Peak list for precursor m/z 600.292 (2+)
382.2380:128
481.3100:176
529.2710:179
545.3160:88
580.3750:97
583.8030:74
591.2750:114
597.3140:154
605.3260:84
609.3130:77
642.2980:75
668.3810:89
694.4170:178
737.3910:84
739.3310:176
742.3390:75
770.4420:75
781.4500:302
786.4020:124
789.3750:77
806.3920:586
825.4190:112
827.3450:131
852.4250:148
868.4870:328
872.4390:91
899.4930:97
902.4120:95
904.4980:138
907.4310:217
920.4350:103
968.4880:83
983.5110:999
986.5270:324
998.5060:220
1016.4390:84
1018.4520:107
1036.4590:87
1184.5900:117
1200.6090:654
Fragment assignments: {"382.2380": "y3+", "481.3100": "y4+", "580.3750": "y5+", "694.4170": "y6+", "781.4500": "y7+", "868.4870": "y8+", "983.5110": "y9+"}
First choice: SEDSSNVVHLI
Probability correct: 99%
Modifications: none
Chemical formula: C50H82N14O20
Explained intensity: 31%
From protein: Integrin beta-2 (ITGB2, P05107)
Position in protein: 346-356
Neutral mass: 1198.569 Da
Residues whose order the peaks leave open: S1-E2, H9-I11

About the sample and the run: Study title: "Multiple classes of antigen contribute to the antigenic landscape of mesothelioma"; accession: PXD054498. The sample under study is from Homo sapiens. Recorded for this sample: material: pleural effusion cells; clinical group: epithelioid malignant pleural mesothelioma; extract: HLA class I peptides (W6/32 immunoprecipitation). Digestion: none; peptides measured without protease treatment. Acquired on Bruker Daltonics timsTOF series.